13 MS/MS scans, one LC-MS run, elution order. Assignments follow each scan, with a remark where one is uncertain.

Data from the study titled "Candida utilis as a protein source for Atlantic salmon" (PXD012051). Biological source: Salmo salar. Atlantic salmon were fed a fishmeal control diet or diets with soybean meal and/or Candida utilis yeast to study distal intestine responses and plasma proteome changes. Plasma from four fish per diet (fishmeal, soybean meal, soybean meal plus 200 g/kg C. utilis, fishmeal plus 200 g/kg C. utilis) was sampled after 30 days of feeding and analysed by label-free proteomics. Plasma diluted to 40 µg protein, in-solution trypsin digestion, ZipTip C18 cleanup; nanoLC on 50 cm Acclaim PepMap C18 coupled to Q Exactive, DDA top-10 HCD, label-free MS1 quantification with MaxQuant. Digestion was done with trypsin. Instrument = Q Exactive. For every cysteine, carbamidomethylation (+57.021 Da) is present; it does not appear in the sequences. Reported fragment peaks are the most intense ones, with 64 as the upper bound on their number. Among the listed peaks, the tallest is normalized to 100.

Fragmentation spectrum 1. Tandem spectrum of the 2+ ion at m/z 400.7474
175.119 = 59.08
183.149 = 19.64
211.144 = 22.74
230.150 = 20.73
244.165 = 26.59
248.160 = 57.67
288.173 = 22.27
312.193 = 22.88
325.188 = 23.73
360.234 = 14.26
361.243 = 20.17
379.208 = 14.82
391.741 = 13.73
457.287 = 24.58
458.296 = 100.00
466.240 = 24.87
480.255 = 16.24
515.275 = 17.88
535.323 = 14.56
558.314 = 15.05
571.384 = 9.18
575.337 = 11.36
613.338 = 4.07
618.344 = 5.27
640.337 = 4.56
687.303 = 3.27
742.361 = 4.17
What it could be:
1. QTIPLTK (prob. 0.98)
Explained intensity: 55%
Annotated peaks: internal IP-CO = 183.149; internal IP = 211.144; y2-H2O = 230.150; y2 = 248.160; internal TIP = 312.193; b3-H2O = 325.188; y3 = 361.243; prec-H2O^2 = 391.741; y4 = 458.296; b5-H2O = 535.323; y5 = 571.384

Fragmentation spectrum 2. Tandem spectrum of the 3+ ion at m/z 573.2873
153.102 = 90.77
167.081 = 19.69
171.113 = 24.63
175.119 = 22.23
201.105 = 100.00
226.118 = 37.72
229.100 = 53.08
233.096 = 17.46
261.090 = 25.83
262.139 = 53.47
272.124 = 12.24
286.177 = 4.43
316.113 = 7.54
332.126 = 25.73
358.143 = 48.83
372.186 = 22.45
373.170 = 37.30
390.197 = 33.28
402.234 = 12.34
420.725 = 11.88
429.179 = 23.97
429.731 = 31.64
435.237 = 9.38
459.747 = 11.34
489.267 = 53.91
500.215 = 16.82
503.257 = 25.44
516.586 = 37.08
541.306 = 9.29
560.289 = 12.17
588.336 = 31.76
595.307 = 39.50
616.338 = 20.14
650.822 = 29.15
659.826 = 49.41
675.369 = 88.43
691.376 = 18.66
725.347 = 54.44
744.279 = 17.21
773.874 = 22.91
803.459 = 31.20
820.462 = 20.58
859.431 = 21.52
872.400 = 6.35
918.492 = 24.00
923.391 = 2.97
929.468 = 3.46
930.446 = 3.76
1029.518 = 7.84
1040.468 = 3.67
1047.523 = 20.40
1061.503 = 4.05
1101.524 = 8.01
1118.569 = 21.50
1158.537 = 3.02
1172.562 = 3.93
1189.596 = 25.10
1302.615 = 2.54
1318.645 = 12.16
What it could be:
1. GLPMEAAEDKSVVQDK selected as M+1 (prob. 0.99)
Explained intensity: 76%
Annotated peaks: b2-H2O = 153.102; b2 = 171.113; internal PM-CO = 201.105; internal PM = 229.100; internal ME-CO = 233.096; internal ME = 261.090; y2 = 262.139; internal EAA = 272.124; internal SVV = 286.177; internal AED = 316.113; internal MEA = 332.126; internal PME = 358.143; y3-H2O = 372.186; y3-NH3 = 373.170; y3 = 390.197; y7^2 = 402.234; internal PMEA = 429.179; y8^2 = 459.747; y4 = 489.267; internal PMEAA = 500.215; y5 = 588.336; y11^2 = 595.307; y12-H2O^2 = 650.822; y12^2 = 659.826; y6 = 675.369; y13^2 = 725.347; y14^2 = 773.874; y7 = 803.459; y8 = 918.492; y9-H2O = 1029.518; y9 = 1047.523; y10 = 1118.569; y11 = 1189.596; y12 = 1318.645

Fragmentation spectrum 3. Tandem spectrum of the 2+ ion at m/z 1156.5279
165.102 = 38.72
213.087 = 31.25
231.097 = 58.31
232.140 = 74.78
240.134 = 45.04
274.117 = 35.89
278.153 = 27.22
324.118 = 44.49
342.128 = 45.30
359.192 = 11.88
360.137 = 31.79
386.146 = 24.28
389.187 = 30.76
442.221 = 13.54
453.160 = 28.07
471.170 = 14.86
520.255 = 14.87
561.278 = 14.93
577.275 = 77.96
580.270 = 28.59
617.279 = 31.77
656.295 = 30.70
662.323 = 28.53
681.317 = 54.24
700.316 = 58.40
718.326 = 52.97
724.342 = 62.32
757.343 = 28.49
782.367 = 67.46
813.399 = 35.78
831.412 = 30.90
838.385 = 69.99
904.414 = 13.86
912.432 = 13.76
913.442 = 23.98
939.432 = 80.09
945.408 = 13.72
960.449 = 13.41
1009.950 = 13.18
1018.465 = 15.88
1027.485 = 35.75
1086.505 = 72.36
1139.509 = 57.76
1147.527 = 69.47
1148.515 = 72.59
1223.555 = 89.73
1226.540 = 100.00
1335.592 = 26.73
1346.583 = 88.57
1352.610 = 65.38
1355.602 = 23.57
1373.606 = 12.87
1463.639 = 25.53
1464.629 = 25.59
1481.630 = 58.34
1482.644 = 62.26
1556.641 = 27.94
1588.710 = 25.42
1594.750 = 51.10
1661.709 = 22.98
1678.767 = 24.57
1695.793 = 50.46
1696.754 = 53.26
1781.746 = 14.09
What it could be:
1. EETEKTIEEHFTNFGNQMK (prob. 0.99)
Explained intensity: 62% | Protein match: Apolipoprotein C-I (apoc1, A0A1S3N6L4) | Protein positions: 21-39 | Cleavage: one end was not made by the enzyme
Annotated peaks: a2 = 231.097; y2 = 278.153; b3-H2O = 342.128; internal TEK = 359.192; b3 = 360.137; y3-NH3 = 389.187; b4-H2O = 471.170; y4 = 520.255; y5 = 577.275; b5 = 617.279; b6-H2O = 700.316; b6 = 718.326; y6 = 724.342; b7-H2O = 813.399; b7 = 831.412; y7 = 838.385; y15^2 = 912.432; y8 = 939.432; b16-NH3^2 = 945.408; b8 = 960.449; y17-H2O^2 = 1018.465; y17^2 = 1027.485; y9 = 1086.505; prec-H2O^2 = 1147.527; y10 = 1223.555; b10 = 1226.540; y11-NH3 = 1335.592; y11 = 1352.610; b11-H2O = 1355.602; b11 = 1373.606; y12-H2O = 1463.639; y12-NH3 = 1464.629; y12 = 1481.630; y12 isotope = 1482.644; b13 = 1588.710; y13 = 1594.750; y14-NH3 = 1678.767; y14 = 1695.793

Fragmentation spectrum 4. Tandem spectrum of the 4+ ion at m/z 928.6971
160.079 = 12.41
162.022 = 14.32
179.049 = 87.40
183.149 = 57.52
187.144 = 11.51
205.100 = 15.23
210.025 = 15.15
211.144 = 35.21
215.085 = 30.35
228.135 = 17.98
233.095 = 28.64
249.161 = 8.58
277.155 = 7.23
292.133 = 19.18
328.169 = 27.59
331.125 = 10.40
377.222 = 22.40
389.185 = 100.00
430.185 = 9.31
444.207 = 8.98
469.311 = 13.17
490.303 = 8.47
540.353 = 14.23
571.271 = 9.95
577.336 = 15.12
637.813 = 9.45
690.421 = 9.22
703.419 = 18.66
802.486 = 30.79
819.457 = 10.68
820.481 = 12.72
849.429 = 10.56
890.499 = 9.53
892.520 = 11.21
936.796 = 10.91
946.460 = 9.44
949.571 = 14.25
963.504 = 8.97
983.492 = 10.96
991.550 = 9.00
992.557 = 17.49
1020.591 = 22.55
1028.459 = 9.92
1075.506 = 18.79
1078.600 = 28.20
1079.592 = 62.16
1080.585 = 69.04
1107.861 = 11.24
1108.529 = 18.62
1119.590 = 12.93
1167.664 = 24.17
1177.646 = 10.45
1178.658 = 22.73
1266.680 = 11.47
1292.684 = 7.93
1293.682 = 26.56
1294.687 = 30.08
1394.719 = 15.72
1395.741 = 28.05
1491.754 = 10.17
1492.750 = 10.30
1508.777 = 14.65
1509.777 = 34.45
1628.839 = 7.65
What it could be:
1. KGLGLAYVFAFPNYSHCESVDKDHVINCVPIC selected as M+2 (prob. 0.85)
Explained intensity: 29% | Protein match: Complement component C8 gamma chain (CO8G, B9EM38) | Protein positions: 190-221
Annotated peaks: y1 = 179.049; internal GLG = 228.135; y2 = 292.133; y3 = 389.185; b5 = 469.311; b6 = 540.353; b7 = 703.419; b8 = 802.486; b26^3 = 983.492; b10 = 1020.591; b29^3 = 1107.861; b11 = 1167.664; b15 = 1628.839

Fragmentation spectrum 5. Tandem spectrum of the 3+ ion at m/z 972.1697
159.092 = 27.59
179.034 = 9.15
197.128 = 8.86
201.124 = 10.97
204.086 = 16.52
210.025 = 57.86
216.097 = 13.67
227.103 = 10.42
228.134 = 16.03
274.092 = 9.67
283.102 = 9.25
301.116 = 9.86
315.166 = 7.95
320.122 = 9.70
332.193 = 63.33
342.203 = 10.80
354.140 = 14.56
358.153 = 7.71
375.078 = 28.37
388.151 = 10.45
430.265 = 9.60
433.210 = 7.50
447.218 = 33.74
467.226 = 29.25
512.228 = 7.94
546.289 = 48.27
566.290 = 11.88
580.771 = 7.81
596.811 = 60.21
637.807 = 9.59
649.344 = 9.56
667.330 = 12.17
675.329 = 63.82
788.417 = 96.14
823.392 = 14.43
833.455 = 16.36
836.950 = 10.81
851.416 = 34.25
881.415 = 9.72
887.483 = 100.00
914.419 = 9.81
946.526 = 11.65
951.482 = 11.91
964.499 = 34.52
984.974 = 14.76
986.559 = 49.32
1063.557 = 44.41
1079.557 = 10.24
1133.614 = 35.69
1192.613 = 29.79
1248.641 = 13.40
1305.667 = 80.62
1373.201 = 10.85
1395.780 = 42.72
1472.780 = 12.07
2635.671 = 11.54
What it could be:
1. LNDGKWHLVEISSQGDFVVLEVDGQK selected as M+2 (prob. 0.98)
Explained intensity: 65% | Protein match: Sex hormone-binding globulin (shbg, A0A1S3N6W1) | Protein positions: 123-148
Annotated peaks: W immonium = 159.092; internal IS = 201.124; internal SQ = 216.097; b2 = 228.134; internal QGD = 301.116; a3 = 315.166; internal GDF = 320.122; y3 = 332.193; internal LVE = 342.203; y4 = 447.218; y5 = 546.289; b10^2 = 596.811; y6 = 675.329; y7 = 788.417; b7 = 851.416; y8 = 887.483; b8 = 964.499; y9 = 986.559; b9 = 1063.557; y10 = 1133.614; b10 = 1192.613; y11 = 1248.641; y12 = 1305.667

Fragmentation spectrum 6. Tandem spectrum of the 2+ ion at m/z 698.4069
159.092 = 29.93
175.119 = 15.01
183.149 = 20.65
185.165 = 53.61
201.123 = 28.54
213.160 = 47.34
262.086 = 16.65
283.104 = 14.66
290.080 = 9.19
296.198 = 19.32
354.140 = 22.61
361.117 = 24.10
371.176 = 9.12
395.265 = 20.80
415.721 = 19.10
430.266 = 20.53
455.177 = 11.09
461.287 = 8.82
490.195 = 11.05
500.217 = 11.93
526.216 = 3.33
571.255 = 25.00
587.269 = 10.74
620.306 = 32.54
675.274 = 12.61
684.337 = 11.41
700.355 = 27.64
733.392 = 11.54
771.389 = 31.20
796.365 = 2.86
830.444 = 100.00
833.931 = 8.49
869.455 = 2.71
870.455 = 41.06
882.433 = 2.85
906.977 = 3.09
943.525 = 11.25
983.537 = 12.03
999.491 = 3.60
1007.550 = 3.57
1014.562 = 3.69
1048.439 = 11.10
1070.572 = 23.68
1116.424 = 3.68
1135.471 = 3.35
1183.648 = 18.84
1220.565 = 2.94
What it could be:
1. LVLSIVALN[-17.0265]DEVK (prob. 0.70)
Annotated peaks: a2 = 185.165; b2 = 213.160; b4-H2O = 395.265; internal LN[-17.0265]DE = 455.177; y5 = 587.269; y6 = 700.355; y7 = 771.389; y8 = 870.455; y9 = 983.537; y10 = 1070.572; y11 = 1183.648

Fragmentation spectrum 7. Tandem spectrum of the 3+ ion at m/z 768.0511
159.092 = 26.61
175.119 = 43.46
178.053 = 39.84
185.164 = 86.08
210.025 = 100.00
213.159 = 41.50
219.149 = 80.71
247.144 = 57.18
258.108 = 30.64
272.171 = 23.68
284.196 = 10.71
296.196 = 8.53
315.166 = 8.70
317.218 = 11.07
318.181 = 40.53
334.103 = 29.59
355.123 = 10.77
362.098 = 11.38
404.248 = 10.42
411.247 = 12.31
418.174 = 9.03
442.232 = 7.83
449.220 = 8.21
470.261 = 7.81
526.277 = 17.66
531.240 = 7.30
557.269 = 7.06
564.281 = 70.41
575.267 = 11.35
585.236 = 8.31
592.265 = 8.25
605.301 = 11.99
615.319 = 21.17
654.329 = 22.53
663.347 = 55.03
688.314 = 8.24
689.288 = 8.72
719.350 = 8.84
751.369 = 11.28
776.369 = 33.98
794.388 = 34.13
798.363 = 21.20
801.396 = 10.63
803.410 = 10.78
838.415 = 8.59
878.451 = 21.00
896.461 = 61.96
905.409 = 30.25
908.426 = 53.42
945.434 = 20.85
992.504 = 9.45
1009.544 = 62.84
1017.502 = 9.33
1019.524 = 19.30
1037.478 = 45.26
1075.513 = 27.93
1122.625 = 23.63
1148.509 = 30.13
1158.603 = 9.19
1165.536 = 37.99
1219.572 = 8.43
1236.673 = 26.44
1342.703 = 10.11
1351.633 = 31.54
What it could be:
1. VFAMSSTLISVQENMVCSAVK selected as M+1 (prob. 0.99)
Explained intensity: 39% | Protein match: Complement C3 (LOC106605128, A0ABM3ETF7) | Protein positions: 1087-1107
Annotated peaks: a2 = 219.149; b2 = 247.144; internal SVQ = 315.166; y3 = 317.218; b3 = 318.181; y4 = 404.248; internal VCSA = 418.174; b4 = 449.220; y5 = 564.281; y6 = 663.347; y7-H2O = 776.369; y7 = 794.388; y8 = 908.426; b10-H2O = 1019.524; y9 = 1037.478; y10-NH3 = 1148.509; y10 = 1165.536; y12 = 1351.633

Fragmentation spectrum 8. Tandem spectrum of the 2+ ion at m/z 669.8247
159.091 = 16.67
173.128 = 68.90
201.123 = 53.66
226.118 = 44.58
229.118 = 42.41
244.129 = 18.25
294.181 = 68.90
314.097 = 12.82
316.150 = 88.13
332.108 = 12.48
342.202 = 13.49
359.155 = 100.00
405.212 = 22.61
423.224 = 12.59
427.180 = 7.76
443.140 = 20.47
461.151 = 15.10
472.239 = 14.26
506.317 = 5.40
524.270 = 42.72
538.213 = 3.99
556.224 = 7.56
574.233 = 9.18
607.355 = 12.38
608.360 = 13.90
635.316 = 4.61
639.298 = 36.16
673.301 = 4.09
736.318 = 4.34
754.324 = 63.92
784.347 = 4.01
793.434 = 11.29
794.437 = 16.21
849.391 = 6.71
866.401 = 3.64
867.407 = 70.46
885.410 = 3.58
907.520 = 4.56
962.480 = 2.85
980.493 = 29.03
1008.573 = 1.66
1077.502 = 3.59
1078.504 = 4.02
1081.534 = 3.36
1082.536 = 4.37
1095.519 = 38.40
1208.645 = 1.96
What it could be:
1. [+43.0058]-SIDLLDDTEFK (prob. 0.90)
Explained intensity: 70% | Protein match: Apolipoprotein A-I (APOA1, B5XBH3) | Protein positions: 50-60
Annotated peaks: internal ID-CO = 201.123; b2-H2O = 226.118; internal ID = 229.118; b2 = 244.129; y2 = 294.181; internal DDT-H2O = 314.097; internal DDT = 332.108; internal IDL = 342.202; b3 = 359.155; y3-H2O = 405.212; y3 = 423.224; internal DDTE = 461.151; b4 = 472.239; y4 = 524.270; y5 = 639.298; y6-H2O = 736.318; y6 = 754.324; y7-H2O = 849.391; y7 = 867.407; y8-H2O = 962.480; y8 = 980.493; y9-H2O = 1077.502; y9-H2O isotope = 1078.504; y9 = 1095.519

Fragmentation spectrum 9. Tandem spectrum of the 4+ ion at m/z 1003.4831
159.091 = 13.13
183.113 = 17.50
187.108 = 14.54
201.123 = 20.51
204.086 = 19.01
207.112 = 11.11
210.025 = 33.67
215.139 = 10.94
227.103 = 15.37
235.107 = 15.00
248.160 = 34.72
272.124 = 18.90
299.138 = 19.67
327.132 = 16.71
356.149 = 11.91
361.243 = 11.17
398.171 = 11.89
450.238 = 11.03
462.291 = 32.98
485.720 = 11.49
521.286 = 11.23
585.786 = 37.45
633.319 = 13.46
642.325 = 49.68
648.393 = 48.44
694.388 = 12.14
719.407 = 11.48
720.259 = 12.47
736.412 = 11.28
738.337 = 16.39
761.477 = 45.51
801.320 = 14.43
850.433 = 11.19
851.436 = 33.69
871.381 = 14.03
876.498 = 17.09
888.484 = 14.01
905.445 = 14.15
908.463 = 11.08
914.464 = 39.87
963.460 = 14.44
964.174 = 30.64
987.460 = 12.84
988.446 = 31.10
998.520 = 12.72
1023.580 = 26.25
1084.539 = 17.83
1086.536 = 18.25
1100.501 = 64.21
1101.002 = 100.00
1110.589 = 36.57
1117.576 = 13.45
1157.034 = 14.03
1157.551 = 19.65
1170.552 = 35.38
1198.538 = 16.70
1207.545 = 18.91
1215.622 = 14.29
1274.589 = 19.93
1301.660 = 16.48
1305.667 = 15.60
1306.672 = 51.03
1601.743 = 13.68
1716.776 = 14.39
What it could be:
1. ASGN[+0.9840]GEATLSVVTLYYALPEEKDSDCESFDLSVTLTK (prob. 0.80)
2. ASGNGEATLSVVTLYYALPEEKDSDCESFDLSVTLTK selected as M+1 (prob. 0.10)
The 1 Da shift has two readings: isotope or deamidation.
Annotated peaks for the first candidate: y2 = 248.160; y3 = 361.243; internal YYA = 398.171; y4 = 462.291; y6 = 648.393; y7 = 761.477; b10-H2O = 871.381; y8 = 876.498; y17^2 = 987.460; b11 = 988.446; y9 = 1023.580; y19^2 = 1100.501; y19^2 isotope = 1101.002; y10 = 1110.589; y20^2 = 1157.034; b13-H2O = 1170.552; b14 = 1301.660; y14 = 1601.743; y15 = 1716.776

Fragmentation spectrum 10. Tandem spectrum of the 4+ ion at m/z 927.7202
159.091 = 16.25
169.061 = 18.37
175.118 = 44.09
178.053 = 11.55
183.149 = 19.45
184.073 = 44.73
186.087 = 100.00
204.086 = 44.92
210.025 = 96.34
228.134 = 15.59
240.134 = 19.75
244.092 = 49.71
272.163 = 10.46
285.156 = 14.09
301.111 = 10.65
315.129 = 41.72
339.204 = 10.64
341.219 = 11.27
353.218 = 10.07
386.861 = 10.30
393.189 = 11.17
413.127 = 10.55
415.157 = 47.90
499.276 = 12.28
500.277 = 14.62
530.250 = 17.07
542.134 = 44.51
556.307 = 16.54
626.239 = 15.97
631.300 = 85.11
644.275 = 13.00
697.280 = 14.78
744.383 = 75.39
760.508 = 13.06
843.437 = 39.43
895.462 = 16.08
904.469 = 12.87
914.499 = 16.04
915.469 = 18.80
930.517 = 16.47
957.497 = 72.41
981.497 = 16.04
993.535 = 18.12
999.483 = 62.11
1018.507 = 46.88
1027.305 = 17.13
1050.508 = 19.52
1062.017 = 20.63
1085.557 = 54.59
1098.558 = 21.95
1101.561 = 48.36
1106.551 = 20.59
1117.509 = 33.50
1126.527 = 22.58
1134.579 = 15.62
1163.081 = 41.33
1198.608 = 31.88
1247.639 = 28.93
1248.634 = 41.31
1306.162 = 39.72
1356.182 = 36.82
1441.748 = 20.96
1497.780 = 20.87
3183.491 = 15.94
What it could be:
1. ANVDNEALGLTGN[+0.9840]IILTHADLTM[+15.9949]DIQNVITHSMR (prob. 0.55)
2. ANVDNEALGLTGNIILTHADLTM[+15.9949]DIQNVITHSMR selected as M+1 (prob. 0.35)
The 1 Da shift has two readings: isotope or deamidation.
Protein match: Apolipoprotein B-100 isoform X1 (apobb.1, A0A1S3M8X5) | Protein positions: 3377-3410
Annotated peaks for the first candidate: b2-NH3 = 169.061; y1 = 175.118; b2 = 186.087; internal NE = 244.092; internal GLT = 272.163; b3 = 285.156; internal NEA = 315.129; y3 = 393.189; y4 = 530.250; b6-NH3 = 626.239; y5 = 631.300; b7-NH3 = 697.280; y6 = 744.383; y7 = 843.437; y24^3 = 904.469; b18-H2O^2 = 915.469; y8 = 957.497; y17^2 = 999.483; y9 = 1085.557; b11 = 1098.558; y19^2 = 1106.551; y20^2 = 1163.081; y24^2 = 1356.182; y27^2 = 1497.780

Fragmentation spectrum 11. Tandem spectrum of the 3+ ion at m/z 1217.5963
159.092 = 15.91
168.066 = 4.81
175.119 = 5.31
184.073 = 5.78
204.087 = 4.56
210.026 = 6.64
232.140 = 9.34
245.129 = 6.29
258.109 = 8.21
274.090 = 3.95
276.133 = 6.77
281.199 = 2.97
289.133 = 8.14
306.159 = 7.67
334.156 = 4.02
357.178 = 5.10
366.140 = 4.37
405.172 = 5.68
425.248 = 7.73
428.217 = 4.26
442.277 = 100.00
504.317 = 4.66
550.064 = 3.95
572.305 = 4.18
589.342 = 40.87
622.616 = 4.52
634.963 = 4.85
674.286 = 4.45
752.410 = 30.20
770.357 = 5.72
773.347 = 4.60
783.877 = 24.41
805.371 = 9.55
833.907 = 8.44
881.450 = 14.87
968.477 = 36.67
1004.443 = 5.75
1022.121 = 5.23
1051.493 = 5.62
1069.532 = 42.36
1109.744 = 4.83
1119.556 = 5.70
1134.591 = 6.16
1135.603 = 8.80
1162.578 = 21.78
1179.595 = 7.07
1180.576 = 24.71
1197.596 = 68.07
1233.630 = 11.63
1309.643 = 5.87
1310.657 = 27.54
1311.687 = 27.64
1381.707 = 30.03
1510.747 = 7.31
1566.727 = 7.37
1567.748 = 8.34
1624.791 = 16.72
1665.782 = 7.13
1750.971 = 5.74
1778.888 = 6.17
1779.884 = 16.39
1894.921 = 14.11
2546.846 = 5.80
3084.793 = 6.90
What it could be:
1. WFNGGSRPFIFQEVIDMGGEAIQTSEYFPLGR selected as M+2 (prob. 0.99)
Explained intensity: 74% | Protein match: Alpha-amylase (LOC100136478, A0ABM3EGJ1) | Protein positions: 237-268
Annotated peaks: W immonium = 159.092; y1 = 175.119; y2 = 232.140; internal PF = 245.129; internal QE = 258.109; internal FQ = 276.133; a2 = 306.159; b2 = 334.156; internal QEV = 357.178; y4-NH3 = 425.248; y4 = 442.277; y5 = 589.342; y6 = 752.410; b13^2 = 783.877; b7 = 805.371; y7 = 881.450; y8 = 968.477; y9 = 1069.532; b10 = 1162.578; y10-H2O = 1179.595; y10-NH3 = 1180.576; y10 = 1197.596; b11 = 1309.643; y11 = 1310.657; y12 = 1381.707; y13 = 1510.747; b13 = 1566.727; y14 = 1567.748; y15 = 1624.791; b15 = 1778.888; b15 isotope = 1779.884

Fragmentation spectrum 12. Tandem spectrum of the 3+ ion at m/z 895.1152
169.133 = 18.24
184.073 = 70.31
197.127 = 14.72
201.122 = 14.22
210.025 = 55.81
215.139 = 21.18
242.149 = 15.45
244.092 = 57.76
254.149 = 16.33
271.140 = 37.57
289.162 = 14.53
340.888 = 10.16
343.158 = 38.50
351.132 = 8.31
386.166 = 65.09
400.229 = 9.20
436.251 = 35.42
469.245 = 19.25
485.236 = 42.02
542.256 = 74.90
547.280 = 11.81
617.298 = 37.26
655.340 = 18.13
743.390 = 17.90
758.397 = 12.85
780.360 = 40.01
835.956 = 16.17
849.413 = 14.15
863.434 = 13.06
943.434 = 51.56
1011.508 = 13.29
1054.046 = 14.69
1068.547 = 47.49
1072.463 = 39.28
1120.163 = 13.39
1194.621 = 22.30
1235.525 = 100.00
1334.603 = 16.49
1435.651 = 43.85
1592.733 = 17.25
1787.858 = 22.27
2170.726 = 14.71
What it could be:
1. [+43.0058]-VQDVGLLQPVGVTVYEYYAQENR (prob. 0.90)
Explained intensity: 63% | Protein match: Complement C3 isoform X1 (LOC106564830, A0A1S3L7F1) | Protein positions: 1454-1476
Annotated peaks: internal PV-CO = 169.133; internal PV = 197.127; internal VT = 201.122; internal LQ = 242.149; internal QD = 244.092; internal PVG = 254.149; b2 = 271.140; y2 = 289.162; internal QDV = 343.158; b3 = 386.166; b4 = 485.236; b5 = 542.256; y5 = 617.298; b6 = 655.340; y6 = 780.360; y7 = 943.434; y8 = 1072.463; y9 = 1235.525; y10 = 1334.603; y11 = 1435.651; y15 = 1787.858

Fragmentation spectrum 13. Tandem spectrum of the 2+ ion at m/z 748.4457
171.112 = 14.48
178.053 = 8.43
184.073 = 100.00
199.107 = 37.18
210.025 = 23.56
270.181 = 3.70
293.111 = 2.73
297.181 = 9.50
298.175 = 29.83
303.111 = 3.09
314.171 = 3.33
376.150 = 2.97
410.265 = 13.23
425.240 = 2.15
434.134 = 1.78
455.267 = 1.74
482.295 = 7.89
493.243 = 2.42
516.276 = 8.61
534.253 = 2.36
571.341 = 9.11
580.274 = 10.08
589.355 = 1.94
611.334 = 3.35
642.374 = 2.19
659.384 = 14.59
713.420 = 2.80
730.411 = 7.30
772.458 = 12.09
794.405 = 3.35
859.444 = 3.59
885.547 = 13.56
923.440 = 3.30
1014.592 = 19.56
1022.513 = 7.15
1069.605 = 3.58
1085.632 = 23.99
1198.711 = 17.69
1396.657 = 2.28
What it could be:
1. [+26.0157]-TAVLAELLNSLGLR (prob. 0.85)
Explained intensity: 46% | Protein match: Angiotensinogen (ANGT, B5X4A7) | Protein positions: 82-95
Annotated peaks: a2 = 171.112; b2 = 199.107; a3 = 270.181; b3 = 298.175; internal LAE = 314.171; b5 = 482.295; b6 = 611.334; y6 = 659.384; y7 = 772.458; y8 = 885.547; y9 = 1014.592; y10 = 1085.632; y11 = 1198.711